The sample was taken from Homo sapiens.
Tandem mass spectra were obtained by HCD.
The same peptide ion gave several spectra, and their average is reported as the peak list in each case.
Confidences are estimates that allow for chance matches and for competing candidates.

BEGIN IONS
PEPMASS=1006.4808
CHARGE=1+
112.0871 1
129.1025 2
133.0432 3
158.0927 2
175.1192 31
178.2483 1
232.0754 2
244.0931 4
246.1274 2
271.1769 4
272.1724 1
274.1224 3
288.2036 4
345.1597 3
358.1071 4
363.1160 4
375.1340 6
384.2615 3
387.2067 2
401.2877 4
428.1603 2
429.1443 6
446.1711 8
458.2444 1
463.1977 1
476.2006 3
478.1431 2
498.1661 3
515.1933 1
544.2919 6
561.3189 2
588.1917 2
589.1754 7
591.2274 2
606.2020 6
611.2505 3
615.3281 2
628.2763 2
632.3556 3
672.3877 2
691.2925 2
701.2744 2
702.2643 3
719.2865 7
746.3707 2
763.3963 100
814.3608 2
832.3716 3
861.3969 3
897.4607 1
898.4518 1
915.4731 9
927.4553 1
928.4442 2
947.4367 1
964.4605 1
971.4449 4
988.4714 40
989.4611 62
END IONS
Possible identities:
#1 QDMAC[Carbamidomethyl]LIR - near certain, 99%
Modifications: carbamidomethylation on C5
Elemental formula: C40H71N13O13S2
Calculated monoisotopic mass: 1005.4736 Da
Explained intensity: 87%
Backbone bonds with an ion: 6 of 7
Fragment annotation: 763.3963 [y6] | 989.4611 [prec-NH3] | 988.4714 [prec-H2O] | 175.1192 [y1] | 446.1711 [b4] | 719.2865 [b6] | 589.1754 [b5-NH3] | 429.1443 [b4-NH3] | 544.2919 [y4-NH3] | 606.2020 [b5] | 375.1340 [b3] | 244.0931 [b2] | 401.2877 [y3] | 363.1160 [int. MAC[Carbamidomethyl]] | 288.2036 [y2] | 274.1224 [int. C[Carbamidomethyl]L] | 832.3716 [b7] | 632.3556 [y5] | 476.2006 [int. MAC[Carbamidomethyl]L] | 345.1597 [int. AC[Carbamidomethyl]L] | 702.2643 [b6-NH3] | 133.0432 [immonium C(cam)] | 861.3969 [y7-NH3] | 691.2925 [a6] | 387.2067 [int. C[Carbamidomethyl]LI] | 428.1603 [b4-H2O] | 701.2744 [b6-H2O] | 561.3189 [y4] | 588.1917 [b5-H2O] | 246.1274 [int. C[Carbamidomethyl]L-CO] | 232.0754 [int. AC[Carbamidomethyl]] | 615.3281 [y5-NH3] | 814.3608 [b7-H2O] | 746.3707 [y6-NH3] | 478.1431 [int. DMAC[Carbamidomethyl]] | 458.2444 [int. AC[Carbamidomethyl]LI] | 112.0871 [immonium R-NH3]